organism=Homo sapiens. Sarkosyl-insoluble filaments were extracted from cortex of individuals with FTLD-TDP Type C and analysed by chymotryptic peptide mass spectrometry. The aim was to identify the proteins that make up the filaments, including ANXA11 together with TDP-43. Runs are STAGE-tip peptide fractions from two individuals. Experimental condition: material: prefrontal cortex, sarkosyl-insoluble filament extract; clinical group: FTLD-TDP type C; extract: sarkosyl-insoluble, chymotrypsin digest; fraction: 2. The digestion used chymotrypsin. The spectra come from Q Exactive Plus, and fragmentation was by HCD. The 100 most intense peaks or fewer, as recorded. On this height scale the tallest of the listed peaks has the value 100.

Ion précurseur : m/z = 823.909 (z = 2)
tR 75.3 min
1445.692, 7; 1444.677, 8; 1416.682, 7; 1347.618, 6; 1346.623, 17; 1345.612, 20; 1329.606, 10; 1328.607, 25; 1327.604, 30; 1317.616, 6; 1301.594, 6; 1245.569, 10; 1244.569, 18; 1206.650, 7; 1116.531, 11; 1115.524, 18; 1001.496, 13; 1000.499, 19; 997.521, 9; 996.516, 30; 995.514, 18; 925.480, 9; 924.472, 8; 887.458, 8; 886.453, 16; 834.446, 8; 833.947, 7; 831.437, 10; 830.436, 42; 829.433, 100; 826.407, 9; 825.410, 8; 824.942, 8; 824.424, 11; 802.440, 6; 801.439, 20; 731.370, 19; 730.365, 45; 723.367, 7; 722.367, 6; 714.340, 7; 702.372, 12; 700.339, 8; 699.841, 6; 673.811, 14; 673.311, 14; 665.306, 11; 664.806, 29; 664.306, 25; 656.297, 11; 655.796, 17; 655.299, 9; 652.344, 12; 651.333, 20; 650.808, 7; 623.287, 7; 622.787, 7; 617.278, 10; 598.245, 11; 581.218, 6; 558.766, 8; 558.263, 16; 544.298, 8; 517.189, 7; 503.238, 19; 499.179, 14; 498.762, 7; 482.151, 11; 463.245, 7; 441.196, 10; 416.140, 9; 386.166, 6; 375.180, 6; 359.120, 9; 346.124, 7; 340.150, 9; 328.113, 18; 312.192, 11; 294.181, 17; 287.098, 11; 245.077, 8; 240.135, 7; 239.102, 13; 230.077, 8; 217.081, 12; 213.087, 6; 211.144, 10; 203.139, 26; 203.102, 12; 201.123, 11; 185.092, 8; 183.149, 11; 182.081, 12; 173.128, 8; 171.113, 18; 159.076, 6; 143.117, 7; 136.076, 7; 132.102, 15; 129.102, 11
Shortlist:
  RSMQGGLVGNDETVAL (confidence 0.99)
Mods: none | Explained intensity: 64%
Peak labels: 829.433 [b8+] | 730.365 [b7+] | 830.436 [b8+ M+1] | 1327.604 [b13-H2O+] | 664.806 [b13-H2O++ M+1] | 203.139 [y2+] | 664.306 [b13-H2O++] | 1328.607 [b13-H2O+ M+1] | 1345.612 [b13+] | 801.439 [a8+] | 1000.499 [b10+] | 731.370 [b7+ M+1] | 503.238 [b4+] | 171.113 [int. GL] | 328.113 [int. DET-H2O] | 1115.524 [b11+] | 1244.569 [b12+] | 1346.623 [b13+ M+1] | 886.453 [b9+] | 558.263 [b11++] | 132.102 [y1+] | 673.311 [b13++] | 673.811 [b13++ M+1] | 1001.496 [b10+ M+1] | 702.372 [a7+] | 217.081 [int. DE-CO] | 665.306 [b13-H2O++ M+2] | 201.123 [int. TV] | 1116.531 [b11+ M+1] | 287.098 [int. GND] | 617.278 [b6+] | 1245.569 [b12+ M+1] | 831.437 [b8+ M+2] | 1329.606 [b13-H2O+ M+2] | 359.120 [int. NDE] | 416.140 [int. GNDE] | 245.077 [int. DE] | 230.077 [int. ND] | 173.128 [int. TV-CO] | 1444.677 [b14+] | 887.458 [b9+ M+1] | 558.766 [b11++ M+1] | 622.787 [b12++] | 346.124 [int. DET] | 143.117 [int. GL-CO] | 623.287 [b12++ M+1] | 1445.692 [b14+ M+1] | 1416.682 [a14+] | 375.180 [b3+] | 386.166 [int. VGND] | 802.440 [a8+ M+1] | 1347.618 [b13+ M+2] | 1317.616 [a13+]